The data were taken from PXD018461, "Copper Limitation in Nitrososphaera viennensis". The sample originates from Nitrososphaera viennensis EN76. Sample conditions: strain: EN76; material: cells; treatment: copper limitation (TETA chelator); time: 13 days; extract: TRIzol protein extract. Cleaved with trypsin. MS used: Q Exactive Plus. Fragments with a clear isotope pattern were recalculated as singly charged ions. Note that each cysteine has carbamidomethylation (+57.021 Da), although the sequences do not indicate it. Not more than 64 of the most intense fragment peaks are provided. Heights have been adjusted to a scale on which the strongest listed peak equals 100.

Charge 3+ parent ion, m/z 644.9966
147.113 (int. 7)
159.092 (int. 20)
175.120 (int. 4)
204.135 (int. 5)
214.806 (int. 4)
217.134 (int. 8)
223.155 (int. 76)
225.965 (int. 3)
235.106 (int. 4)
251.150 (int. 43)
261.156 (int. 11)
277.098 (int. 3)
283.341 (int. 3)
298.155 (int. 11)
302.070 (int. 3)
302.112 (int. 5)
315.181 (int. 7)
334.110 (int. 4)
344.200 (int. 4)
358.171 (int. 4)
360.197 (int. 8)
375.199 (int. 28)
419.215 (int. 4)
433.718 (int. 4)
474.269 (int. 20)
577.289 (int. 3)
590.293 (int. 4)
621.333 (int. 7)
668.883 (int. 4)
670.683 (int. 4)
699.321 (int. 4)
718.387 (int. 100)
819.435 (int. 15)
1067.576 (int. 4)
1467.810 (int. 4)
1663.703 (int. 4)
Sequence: HIWKWDFTTPFVNGGK - 99%
Chemical formula: C94H129N23O22
Calculated mass: 1931.9683 Da
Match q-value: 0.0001
Ions assigned: 147.113 y1, 159.092 W immonium, 204.135 y2, 223.155 a2, 251.150 b2, 261.156 y3, 302.112 internal WD, 315.181 internal WK, 358.171 y4-NH3, 375.199 y4, 419.215 b3-H2O, 433.718 b6++, 474.269 y5, 621.333 y6, 718.387 y7, 819.435 y8